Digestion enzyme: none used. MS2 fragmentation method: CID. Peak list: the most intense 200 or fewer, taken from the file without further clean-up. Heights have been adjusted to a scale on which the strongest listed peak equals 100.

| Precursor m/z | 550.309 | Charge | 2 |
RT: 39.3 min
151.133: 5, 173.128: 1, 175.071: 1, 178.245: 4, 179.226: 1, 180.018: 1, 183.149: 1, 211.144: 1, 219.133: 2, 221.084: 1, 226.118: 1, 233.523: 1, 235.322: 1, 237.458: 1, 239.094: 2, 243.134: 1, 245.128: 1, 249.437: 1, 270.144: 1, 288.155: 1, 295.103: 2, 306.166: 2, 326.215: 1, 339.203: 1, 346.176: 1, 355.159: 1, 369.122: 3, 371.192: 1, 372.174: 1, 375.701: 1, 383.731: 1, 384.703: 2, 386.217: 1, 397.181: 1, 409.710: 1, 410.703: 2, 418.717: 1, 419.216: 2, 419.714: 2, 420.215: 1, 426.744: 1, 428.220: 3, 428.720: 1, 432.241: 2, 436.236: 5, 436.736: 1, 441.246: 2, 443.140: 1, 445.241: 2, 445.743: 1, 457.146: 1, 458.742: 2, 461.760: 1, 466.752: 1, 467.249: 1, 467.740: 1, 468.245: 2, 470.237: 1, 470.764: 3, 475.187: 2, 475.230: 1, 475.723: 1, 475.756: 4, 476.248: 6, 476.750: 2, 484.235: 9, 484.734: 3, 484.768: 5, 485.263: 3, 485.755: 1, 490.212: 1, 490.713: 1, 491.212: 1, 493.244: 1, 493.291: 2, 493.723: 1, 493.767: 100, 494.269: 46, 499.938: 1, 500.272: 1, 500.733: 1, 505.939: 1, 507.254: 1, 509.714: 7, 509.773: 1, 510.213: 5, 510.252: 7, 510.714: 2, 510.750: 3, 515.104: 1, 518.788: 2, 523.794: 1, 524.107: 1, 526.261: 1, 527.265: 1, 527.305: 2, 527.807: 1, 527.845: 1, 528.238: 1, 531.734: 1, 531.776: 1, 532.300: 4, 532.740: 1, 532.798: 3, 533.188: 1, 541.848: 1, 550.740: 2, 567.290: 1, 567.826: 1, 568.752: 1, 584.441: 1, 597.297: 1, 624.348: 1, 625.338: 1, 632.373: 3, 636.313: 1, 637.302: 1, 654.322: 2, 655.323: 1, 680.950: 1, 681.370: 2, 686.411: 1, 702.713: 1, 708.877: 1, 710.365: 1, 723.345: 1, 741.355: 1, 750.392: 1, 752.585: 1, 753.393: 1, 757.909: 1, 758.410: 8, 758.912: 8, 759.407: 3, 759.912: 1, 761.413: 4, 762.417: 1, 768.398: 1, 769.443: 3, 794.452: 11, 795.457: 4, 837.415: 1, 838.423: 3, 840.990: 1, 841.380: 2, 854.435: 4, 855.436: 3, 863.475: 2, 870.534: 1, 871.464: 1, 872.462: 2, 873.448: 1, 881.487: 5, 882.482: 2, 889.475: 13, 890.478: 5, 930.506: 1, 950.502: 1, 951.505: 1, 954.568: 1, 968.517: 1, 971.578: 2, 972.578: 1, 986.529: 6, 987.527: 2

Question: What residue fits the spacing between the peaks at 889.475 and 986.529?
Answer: The peaks are 97.054 apart, matching proline (P) with residue mass 97.053.

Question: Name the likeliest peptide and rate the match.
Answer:
1. IPQERGLSSL: near certain

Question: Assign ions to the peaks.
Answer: y2+ +SL 219.133 | y3+ +S 306.166 | y6+ +RGL 632.373 | y7+ +E 761.413 | y8+ +Q 889.475 | y8++ 445.241 | y9+ +P 986.529 | y9++ 493.767 | b2+ +IP 211.144 | b3+ +Q 339.203 | b4+ +E 468.245 | b5+ +R 624.348 | b6+ +G 681.370 | b7+ +L 794.452 | b8+ +S 881.487 | b8++ 441.246 | b9+ +S 968.517 | b9++ 484.768 | y3-H2O+ 288.155 | y8-H2O+ 871.464 | y8-H2O++ 436.236 | b8-H2O+ 863.475 | b8-H2O++ 432.241 | b9-H2O+ 950.502 | b9-H2O++ 475.756 | b9-NH3++ 476.248 | a2+ 183.149 | int(SS) 175.071 | int(PQ) 226.118 | int(PQE) 355.159 | y8-H2O++ isotope 436.736 | y8++ isotope 445.743 | b9-NH3++ isotope 476.750 | y9++ isotope 494.269 | y7+ isotope 762.417 | b7+ isotope 795.457 | y8+ isotope 890.478 | b9-H2O+ isotope 951.505 | y9+ isotope 987.527

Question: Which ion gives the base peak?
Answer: At m/z 493.767 the ion is y9++, which denotes the last 9 residues (PQERGLSSL), charge 2+.